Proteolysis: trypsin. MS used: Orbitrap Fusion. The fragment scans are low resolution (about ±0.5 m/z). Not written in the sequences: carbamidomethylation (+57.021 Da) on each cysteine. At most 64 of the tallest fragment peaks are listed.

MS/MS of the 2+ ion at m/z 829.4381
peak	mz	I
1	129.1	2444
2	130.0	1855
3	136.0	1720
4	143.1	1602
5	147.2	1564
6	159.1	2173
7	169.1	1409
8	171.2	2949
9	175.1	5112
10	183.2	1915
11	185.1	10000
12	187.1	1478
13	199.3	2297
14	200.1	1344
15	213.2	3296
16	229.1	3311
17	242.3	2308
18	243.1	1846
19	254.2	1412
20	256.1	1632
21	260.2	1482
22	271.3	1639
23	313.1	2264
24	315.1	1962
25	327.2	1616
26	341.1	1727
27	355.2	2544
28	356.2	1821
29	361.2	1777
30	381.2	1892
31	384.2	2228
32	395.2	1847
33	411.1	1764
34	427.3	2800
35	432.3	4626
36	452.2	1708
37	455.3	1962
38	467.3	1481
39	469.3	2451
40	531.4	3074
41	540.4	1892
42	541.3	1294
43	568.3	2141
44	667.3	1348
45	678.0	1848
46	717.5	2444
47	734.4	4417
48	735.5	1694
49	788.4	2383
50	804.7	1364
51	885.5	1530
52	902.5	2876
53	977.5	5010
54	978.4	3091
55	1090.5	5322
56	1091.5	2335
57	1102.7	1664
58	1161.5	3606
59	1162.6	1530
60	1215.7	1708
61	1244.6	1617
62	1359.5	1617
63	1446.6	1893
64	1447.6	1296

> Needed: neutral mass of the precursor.
1656.862 Da [(m/z − 1.00728) × 2].

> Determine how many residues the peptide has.
18 residues in total.

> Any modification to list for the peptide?
No modification to report.

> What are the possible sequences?
GLAAALALGADGINMGSR [firm, 99%]

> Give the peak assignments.
  1090.5 y11
  175.1 y1
  977.5 y10
  432.3 y4-H2O
  734.4 y7
  1161.5 y12
  978.4 y10 M+1
  171.2 b2
  902.5 y9-H2O
  469.3 a6
  1091.5 y11 M+1
  242.3 b3
  313.1 b4
  384.2 b5
  568.3 b7
  540.4 a7
  735.5 y7 M+1
  143.1 a2
  1162.6 y12 M+1

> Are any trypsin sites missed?
No, none.

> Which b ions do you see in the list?
b2, b3, b4, b5 and b7.

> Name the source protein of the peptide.
2-nitropropane dioxygenase NPD (MSMEI_5048, I7G701), residues 185 to 202.

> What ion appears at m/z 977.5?
m/z 977.5, ion y10, the last 10 residues (GADGINMGSR), charge 1+.